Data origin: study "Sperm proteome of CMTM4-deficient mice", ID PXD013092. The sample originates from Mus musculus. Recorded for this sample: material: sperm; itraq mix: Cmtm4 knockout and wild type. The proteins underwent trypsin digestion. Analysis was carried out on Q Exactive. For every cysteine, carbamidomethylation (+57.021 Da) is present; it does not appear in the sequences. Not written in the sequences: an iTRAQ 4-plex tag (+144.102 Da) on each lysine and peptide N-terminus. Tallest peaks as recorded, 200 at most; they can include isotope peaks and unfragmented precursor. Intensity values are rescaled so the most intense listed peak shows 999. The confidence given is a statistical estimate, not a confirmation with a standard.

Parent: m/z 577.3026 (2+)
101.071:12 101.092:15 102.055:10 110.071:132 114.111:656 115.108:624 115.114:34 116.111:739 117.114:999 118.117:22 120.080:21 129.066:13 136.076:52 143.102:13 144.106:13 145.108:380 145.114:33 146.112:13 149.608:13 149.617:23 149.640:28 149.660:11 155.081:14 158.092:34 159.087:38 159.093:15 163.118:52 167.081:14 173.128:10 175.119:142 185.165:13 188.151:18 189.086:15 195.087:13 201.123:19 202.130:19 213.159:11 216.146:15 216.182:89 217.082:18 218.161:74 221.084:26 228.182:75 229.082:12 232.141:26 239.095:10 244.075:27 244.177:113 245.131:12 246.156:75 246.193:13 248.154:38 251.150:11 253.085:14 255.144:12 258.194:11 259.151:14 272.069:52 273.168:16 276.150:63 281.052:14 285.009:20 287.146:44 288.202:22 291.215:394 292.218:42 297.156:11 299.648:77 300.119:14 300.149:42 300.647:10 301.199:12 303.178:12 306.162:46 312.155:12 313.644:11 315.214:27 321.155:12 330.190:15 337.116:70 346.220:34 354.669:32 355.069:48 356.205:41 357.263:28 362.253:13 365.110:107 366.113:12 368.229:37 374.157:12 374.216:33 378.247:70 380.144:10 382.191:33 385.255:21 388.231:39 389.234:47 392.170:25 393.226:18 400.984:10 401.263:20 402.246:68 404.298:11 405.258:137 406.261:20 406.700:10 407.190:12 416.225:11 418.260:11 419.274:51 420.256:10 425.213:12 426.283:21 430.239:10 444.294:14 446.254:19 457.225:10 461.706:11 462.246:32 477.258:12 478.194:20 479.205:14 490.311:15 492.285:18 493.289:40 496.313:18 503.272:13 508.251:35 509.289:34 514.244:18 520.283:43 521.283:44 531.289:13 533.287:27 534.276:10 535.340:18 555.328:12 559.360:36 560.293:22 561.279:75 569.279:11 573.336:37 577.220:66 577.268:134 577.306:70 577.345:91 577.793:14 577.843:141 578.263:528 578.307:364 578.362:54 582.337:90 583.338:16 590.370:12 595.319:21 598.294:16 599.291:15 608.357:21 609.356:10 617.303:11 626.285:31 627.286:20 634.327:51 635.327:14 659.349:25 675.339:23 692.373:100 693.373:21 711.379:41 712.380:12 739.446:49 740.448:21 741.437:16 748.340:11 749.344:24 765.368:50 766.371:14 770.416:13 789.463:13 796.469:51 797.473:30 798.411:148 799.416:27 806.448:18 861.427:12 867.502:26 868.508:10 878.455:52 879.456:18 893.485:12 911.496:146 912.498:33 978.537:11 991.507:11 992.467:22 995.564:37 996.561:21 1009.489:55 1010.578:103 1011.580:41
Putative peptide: MLMNDNK [near certain]
Mods: only the fixed ones
Error: +2.7 ppm
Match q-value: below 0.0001
Residues whose order the peaks leave open: M3-D5
Explained peaks: {"114.111": "reporter", "115.108": "reporter", "115.114": "reporter", "116.111": "reporter", "117.114": "reporter", "118.117": "reporter 13C", "145.108": "tag ion", "146.112": "tag ion 13C", "248.154": "a1", "276.150": "b1", "291.215": "y1", "292.218": "y1 13C", "388.231": "y2-NH3", "389.234": "b2", "405.258": "y2", "406.261": "y2 13C", "492.285": "a3", "748.340": "y5-NH3", "749.344": "b5", "765.368": "y5", "766.371": "y5 13C", "861.427": "y6-NH3", "878.455": "y6", "879.456": "y6 13C"}